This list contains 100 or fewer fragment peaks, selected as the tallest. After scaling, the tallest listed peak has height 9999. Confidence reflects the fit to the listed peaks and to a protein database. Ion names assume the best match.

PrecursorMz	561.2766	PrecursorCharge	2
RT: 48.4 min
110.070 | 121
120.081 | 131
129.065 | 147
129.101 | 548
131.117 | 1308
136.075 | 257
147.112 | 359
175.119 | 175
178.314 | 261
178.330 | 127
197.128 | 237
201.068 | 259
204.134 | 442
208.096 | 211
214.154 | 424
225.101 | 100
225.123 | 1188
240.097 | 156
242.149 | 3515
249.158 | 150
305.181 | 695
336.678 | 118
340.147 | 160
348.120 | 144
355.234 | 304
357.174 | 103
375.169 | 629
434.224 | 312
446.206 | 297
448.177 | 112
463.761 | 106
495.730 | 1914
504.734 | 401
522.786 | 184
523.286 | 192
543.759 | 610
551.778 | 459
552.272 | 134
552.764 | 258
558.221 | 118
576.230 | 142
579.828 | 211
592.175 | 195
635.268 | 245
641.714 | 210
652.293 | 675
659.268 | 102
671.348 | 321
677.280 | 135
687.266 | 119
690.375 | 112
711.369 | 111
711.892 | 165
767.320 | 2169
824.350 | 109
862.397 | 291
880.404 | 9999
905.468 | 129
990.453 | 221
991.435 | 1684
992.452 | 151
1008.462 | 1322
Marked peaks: 147.112 y1, 204.134 y2, 305.181 y3, 434.224 y4, 652.293 y5, 767.320 y6, 880.404 y7, 1008.462 y8, 504.734 y8++, 242.149 b2, 355.234 b3, 129.101 y1-H2O, 635.268 y5-NH3, 862.397 y7-H2O, 990.453 y8-H2O, 991.435 y8-NH3, 495.730 y8-H2O++, 225.123 b2-NH3, 214.154 a2, 552.272 precursor-H2O++, 552.764 precursor-NH3++, 348.120 int(W[+31.9898]E), 357.174 int(QLD), 576.230 int(LDW[+31.9898]E)
Top candidate: IQLDW[+31.9898]ETGK 90%
Modified residues: dioxidation on W5; Molecular formula: C49H76N12O18; Calculated monoisotopic mass: 1120.5401 Da; Bonds covered: 8 of 8; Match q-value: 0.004; Order not shown by the fragments: none

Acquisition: The study's record names Yarrowia lipolytica and Rhodotorula toruloides. The sample: strain: IFO0880; material: cells; method: label-free data-dependent acquisition, Orbitrap Fusion Lumos. Protease for the digest: trypsin. Fragment ions were generated by HCD.